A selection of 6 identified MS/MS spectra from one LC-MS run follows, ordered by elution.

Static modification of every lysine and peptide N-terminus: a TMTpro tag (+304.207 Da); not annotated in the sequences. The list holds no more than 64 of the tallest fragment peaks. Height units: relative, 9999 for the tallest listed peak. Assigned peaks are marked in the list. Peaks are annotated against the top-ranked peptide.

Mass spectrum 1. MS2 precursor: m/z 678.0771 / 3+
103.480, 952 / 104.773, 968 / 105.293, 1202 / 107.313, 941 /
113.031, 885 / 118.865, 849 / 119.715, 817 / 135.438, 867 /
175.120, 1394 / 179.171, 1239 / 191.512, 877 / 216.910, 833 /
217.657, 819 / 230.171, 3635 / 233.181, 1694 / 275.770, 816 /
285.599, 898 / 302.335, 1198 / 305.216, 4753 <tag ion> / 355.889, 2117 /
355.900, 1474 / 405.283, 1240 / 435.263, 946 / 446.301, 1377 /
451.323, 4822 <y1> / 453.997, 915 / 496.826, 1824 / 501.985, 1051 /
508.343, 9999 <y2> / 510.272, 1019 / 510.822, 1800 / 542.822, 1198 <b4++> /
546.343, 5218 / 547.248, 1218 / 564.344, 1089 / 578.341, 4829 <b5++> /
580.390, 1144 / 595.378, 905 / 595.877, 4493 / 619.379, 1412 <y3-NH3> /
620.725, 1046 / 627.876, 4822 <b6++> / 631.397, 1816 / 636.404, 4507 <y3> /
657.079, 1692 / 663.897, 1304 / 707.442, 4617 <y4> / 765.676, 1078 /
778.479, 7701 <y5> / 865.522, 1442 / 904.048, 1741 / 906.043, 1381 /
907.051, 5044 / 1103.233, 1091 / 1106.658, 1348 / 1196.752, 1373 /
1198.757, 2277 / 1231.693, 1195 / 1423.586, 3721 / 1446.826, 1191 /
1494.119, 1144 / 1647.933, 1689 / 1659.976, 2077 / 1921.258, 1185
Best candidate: KAM[Oxidation]EAVAAQGK
How sure: very likely
Other contenders: none close
Elemental formula: C70[13C]21H157N17[15N]6O25S; Calculated mass: 2031.1968 Da

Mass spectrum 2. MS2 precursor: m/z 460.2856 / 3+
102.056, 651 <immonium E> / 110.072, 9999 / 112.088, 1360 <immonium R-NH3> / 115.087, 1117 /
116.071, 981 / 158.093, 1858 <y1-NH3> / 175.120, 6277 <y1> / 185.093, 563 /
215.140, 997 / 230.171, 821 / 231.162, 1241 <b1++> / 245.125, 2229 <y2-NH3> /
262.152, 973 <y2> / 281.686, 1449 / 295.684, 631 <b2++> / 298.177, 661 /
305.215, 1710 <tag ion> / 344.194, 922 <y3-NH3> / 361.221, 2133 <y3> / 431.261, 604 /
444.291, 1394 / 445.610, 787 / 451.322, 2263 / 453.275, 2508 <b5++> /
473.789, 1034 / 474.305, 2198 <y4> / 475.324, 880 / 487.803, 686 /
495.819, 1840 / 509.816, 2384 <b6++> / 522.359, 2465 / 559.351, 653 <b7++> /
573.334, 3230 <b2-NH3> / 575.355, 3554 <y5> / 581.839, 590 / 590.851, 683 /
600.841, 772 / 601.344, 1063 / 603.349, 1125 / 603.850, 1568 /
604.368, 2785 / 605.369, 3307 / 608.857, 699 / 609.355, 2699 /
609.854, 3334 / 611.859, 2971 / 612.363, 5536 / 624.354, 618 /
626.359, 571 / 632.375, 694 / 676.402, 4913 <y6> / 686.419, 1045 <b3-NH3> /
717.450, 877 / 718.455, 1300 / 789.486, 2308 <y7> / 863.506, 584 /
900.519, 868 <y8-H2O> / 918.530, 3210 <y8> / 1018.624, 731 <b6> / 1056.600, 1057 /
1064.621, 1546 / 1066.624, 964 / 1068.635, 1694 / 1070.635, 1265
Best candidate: REITTLVSR
How sure: near certain
Other contenders: none close
Elemental formula: C53[13C]7H108N16[15N]2O18; Calculated mass: 1377.8265 Da; Protein match: GDH/6PGL endoplasmic bifunctional protein (H6pd, Q8CFX1); Species: Mus musculus

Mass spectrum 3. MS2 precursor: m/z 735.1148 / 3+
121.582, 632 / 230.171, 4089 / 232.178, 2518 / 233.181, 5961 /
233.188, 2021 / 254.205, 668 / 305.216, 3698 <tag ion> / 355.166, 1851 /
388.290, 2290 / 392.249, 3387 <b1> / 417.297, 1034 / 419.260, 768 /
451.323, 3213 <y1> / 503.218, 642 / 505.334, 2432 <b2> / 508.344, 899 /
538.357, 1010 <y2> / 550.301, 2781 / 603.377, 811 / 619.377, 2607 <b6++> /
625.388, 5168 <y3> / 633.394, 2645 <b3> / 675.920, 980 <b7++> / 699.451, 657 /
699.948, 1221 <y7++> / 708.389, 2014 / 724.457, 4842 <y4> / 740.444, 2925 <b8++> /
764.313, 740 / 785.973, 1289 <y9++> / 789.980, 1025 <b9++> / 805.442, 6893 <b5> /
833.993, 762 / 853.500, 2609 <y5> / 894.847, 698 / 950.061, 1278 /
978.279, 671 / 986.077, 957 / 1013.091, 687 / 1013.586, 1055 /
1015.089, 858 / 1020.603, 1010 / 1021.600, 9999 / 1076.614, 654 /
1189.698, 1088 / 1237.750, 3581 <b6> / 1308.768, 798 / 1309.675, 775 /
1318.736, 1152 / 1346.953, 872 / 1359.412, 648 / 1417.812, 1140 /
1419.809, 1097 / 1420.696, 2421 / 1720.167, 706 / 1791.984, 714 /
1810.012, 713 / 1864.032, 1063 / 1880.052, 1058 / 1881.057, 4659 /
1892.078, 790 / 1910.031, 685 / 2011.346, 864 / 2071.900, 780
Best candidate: SLQGDKLEVSSK
How sure: near certain
Other contenders: none close
Elemental formula: C78[13C]21H170N18[15N]6O30; Calculated mass: 2202.3041 Da; Protein match: Transforming growth factor-beta-induced protein ig-h3 (Tgfbi, P82198); Species: Mus musculus

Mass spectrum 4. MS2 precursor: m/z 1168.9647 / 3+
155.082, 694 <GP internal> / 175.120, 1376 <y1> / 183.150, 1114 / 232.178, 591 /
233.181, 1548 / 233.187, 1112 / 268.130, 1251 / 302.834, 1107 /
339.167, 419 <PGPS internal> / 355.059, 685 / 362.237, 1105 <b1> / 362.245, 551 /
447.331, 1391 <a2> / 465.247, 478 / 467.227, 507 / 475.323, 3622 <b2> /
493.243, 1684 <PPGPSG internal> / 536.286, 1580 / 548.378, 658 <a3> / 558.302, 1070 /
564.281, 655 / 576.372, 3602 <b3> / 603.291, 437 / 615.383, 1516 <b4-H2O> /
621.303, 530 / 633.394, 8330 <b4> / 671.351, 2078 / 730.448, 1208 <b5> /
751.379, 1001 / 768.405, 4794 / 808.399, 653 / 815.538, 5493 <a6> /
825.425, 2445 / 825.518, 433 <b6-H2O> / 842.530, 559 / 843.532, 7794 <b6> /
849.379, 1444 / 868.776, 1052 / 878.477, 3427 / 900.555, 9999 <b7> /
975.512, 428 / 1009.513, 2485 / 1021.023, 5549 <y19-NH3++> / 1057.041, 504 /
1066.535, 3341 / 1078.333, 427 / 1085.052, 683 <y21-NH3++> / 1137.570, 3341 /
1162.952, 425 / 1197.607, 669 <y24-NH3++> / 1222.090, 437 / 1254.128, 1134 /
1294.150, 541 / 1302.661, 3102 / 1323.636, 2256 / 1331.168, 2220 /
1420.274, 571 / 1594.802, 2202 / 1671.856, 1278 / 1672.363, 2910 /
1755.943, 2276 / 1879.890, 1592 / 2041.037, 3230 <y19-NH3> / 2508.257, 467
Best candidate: GLTGPIGPPGPAGANGEKGEVGPPGPSGSTGAR
How sure: very likely
Other contenders: none close
Elemental formula: C139[13C]14H248N40[15N]4O49; Calculated mass: 3503.8618 Da; Protein match: Collagen alpha-1(II) chain (Col2a1, P28481); Species: Mus musculus

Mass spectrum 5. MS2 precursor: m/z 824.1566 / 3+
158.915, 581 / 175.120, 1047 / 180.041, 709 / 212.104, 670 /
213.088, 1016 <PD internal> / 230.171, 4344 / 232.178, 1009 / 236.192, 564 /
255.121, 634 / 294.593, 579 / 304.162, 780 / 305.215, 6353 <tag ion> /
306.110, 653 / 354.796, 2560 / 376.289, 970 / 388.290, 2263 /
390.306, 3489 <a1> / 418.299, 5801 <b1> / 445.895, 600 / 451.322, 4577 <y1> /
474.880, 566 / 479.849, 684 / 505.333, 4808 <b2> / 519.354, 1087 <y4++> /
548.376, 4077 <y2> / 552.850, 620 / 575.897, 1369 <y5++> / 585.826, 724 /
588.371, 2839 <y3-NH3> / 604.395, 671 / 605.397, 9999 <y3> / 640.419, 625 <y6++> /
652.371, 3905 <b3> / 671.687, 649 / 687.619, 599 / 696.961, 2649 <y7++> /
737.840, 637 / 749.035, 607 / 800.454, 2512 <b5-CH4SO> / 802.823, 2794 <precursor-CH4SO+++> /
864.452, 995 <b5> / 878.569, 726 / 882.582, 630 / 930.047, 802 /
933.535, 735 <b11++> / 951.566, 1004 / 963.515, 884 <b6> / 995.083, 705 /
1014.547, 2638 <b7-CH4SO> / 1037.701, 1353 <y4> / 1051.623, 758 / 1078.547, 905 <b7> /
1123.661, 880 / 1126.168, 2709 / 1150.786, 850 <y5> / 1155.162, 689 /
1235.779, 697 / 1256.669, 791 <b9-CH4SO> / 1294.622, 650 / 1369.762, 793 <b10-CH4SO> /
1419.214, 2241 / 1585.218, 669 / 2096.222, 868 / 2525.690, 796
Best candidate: ISM[Oxidation]PDVDLELKGPK
How sure: near certain
Other contenders: none close
Elemental formula: C92[13C]21H191N19[15N]6O32S; Calculated mass: 2469.4334 Da; Protein match: AHNAK nucleoprotein (Ahnak, E9Q616); Species: Mus musculus

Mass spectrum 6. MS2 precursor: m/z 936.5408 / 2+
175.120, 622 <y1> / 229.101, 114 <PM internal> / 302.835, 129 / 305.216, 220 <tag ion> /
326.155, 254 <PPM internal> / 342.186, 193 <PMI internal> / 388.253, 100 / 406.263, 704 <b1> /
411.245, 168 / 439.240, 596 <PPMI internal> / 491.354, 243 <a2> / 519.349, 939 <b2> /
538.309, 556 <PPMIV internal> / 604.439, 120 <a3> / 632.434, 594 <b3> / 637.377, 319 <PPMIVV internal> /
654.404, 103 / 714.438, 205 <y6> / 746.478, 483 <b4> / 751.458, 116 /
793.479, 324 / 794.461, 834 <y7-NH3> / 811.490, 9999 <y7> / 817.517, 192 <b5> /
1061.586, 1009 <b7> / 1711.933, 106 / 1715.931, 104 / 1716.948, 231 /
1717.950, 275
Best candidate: TLINAEDPPMIVVR
How sure: near certain
Other contenders: none close
Elemental formula: C77[13C]7H143N19[15N]2O24S; Calculated mass: 1871.0511 Da; Protein match: Ras GTPase-activating-like protein IQGAP1 (Iqgap1, Q9JKF1); Species: Mus musculus

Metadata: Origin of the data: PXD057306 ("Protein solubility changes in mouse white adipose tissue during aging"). The sample derives from Mus musculus. Tissue fractions run on short SDS gels, in-gel trypsin digestion, 18-plex TMT labeling, pooling, basic pH reverse phase fractionation; nano C18 90 min gradient, Q Exactive HF data-dependent HCD MS/MS. The sample: run type: fraction series; material: white adipose tissue; fraction: basic pH reverse phase fraction 34. The digestion used trypsin. The instrument was Q Exactive HF, and the fragmentation method was HCD.